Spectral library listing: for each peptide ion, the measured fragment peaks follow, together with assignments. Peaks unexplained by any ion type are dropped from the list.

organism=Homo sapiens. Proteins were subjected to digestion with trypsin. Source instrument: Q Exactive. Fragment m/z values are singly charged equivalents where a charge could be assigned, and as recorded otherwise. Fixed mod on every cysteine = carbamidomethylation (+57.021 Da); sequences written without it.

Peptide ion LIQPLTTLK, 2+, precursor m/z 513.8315
[
199.180 <1000> a2
672.426 <941> y6
783.460 <625> y7-NH3
782.474 <613> y7-H2O
101.071 <486> Q immonium
147.112 <288> y1
462.289 <269> y4
129.102 <266> y1-H2O
227.174 <231> b2
361.243 <163> y3
575.374 <145> y5
130.086 <130> y1-NH3
800.477 <110> y7
260.195 <92> y2
294.179 <75> int. PLT-H2O
312.190 <74> int. PLT
413.240 <58> int. PLTT
]
Estimated confidence: secure

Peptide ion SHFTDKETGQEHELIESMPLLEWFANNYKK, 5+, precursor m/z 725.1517
[
1526.646 <1000> b13
120.081 <944> F immonium
159.092 <866> W immonium
737.394 <644> y6
225.099 <642> b2
884.461 <621> y7
1070.545 <601> y8
1199.582 <509> y9
136.076 <469> Y immonium
104.053 <461> M immonium
129.103 <375> y1-H2O
2099.934 <335> b18
211.145 <292> int. PL
1752.809 <283> b15
820.863 <277> b14 2+ M+1
110.072 <266> H immonium
183.150 <266> int. PL-CO
102.056 <257> E immonium
975.939 <244> b17-H2O 2+
984.942 <203> b17 2+
820.367 <197> b14 2+
372.165 <195> b3
666.351 <184> y5
1312.651 <183> y10
147.113 <178> y1
1041.468 <174> b18-H2O 2+
453.270 <159> int. PLLE
1968.879 <158> b17
1639.729 <132> b14
130.086 <124> y1-NH3
1950.894 <118> b17-H2O
588.241 <113> b5
275.209 <111> y2
2310.071 <109> b20
1881.855 <93> b16
243.134 <70> int. EL
463.195 <67> int. EWF
215.139 <63> int. EL-CO
941.429 <63> b16 2+
324.228 <61> int. PLL
699.305 <59> b12 2+
1522.802 <55> y12
1182.552 <50> y9-NH3
]
Estimated confidence: secure

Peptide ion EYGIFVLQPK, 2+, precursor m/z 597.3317
[
244.164 <1000> y2
265.117 <869> a2
731.440 <803> y6
275.101 <598> b2-H2O
120.080 <569> F immonium
143.117 <517> int. GI-CO
136.075 <441> Y immonium
485.306 <314> y4
584.373 <309> y5
247.143 <303> int. FV
355.195 <292> y3-NH3
901.547 <270> y8
219.148 <262> int. FV-CO
129.102 <232> y1-H2O
341.216 <207> int. VLQ
354.212 <186> y3-H2O
147.112 <172> y1
360.226 <156> int. IFV
242.149 <155> int. LQ
372.221 <153> y3
350.134 <151> b3
318.179 <139> int. GIF
445.206 <131> b4-H2O
233.163 <126> int. IF-CO
488.286 <114> int. FVLQ
101.071 <102> Q immonium
226.154 <98> y2-H2O
261.158 <97> int. IF
102.055 <89> a1
171.112 <72> int. GI
214.154 <71> int. LQ-CO
592.274 <70> b5-H2O
213.159 <62> int. VL
332.120 <58> b3-H2O
]
Estimated confidence: secure

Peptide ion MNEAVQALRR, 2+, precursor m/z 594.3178
[
1187.624 <1000> prec
175.118 <142> y1
104.053 <58> M immonium
246.090 <46> b2
813.506 <45> y7
1056.591 <42> y9
626.368 <39> y5-NH3
375.132 <32> b3
796.478 <29> y7-NH3
1013.520 <27> b9
725.443 <25> y6-NH3
643.400 <19> y5
446.169 <18> b4
112.087 <18> R-NH3 immonium
498.314 <17> y4-NH3
101.071 <15> Q immonium
315.129 <15> int. NEA
]
Estimated confidence: secure